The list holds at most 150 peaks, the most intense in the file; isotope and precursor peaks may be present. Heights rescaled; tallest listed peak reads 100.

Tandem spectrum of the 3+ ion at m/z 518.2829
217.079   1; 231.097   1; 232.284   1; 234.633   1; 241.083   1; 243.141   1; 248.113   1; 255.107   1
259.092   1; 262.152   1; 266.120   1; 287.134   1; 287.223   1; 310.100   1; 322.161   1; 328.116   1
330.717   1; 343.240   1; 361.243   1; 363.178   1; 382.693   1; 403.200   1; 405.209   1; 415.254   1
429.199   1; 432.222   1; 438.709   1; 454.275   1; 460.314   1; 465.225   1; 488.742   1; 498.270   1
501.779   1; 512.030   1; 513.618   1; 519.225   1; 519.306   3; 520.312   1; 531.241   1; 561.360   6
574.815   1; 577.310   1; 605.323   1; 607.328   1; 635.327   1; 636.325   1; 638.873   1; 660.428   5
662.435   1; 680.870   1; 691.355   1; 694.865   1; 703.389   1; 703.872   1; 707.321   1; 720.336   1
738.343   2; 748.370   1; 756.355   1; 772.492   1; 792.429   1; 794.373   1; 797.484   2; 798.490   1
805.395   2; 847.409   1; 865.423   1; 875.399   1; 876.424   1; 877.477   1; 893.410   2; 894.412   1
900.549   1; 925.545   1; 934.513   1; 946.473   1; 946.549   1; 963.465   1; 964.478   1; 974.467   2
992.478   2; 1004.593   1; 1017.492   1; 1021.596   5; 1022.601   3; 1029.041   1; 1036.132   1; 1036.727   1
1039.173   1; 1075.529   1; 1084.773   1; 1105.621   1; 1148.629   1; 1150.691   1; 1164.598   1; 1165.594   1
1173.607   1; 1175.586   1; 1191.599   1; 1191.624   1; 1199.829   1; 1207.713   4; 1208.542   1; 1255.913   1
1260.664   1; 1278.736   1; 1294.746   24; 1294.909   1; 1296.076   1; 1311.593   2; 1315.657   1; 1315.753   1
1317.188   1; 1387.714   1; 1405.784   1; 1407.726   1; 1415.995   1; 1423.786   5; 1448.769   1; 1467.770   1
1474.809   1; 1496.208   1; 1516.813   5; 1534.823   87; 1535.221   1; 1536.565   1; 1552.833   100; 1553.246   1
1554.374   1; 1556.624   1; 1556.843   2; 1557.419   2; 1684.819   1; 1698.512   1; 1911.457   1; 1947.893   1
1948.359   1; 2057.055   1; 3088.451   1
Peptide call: EESGKPGAHVTVK[hydroxyisobutyryl]K
How sure: 90%
Modified residues: hydroxyisobutyrylation on K13 | Chemical formula: C67H113N19O23 | Calculated mass: 1551.8257 Da | Mass error: +0.8 ppm | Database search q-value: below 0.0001 | Protein match: Heterogeneous nuclear ribonucleoproteins A2/B1 (Hnrnpa2b1, O88569) | Taxon: Mus musculus
Marked peaks: 231.097 = a2 | 241.083 = b2-H2O | 259.092 = b2 | 328.116 = b3-H2O | 330.717 = y5(2+) | 361.243 = y2 | 363.178 = int. PGAH | 415.254 = int. TVK[hydroxyisobutyryl] | 454.275 = y8-H2O(2+) | 460.314 = y3 | 531.241 = b5 | 561.360 = y4 | 638.873 = y12-H2O(2+) | 660.428 = y5 | 694.865 = b13-H2O(2+) | 703.389 = y13-H2O(2+) | 703.872 = b13(2+) | 738.343 = b8-H2O | 756.355 = b8 | 797.484 = y6 | 798.490 = y6 M+1 | 875.399 = b9-H2O | 893.410 = b9 | 894.412 = b9 M+1 | 925.545 = y8 | 964.478 = a10 | 974.467 = b10-H2O | 992.478 = b10 | 1004.593 = y9-H2O | 1150.691 = y10 | 1207.713 = y11 | 1294.746 = y12 | 1405.784 = y13-H2O | 1423.786 = y13 | 1552.833 = precursor

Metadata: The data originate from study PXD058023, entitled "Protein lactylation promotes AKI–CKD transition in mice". Species sampled: Mus musculus. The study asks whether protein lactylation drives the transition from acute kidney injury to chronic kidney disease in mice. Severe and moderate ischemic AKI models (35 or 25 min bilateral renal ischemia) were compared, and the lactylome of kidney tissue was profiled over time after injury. Recorded for this sample: material: kidney. The proteins underwent trypsin digestion. MS used: timsTOF Pro. Fragments with a clear isotope pattern were recalculated as singly charged ions.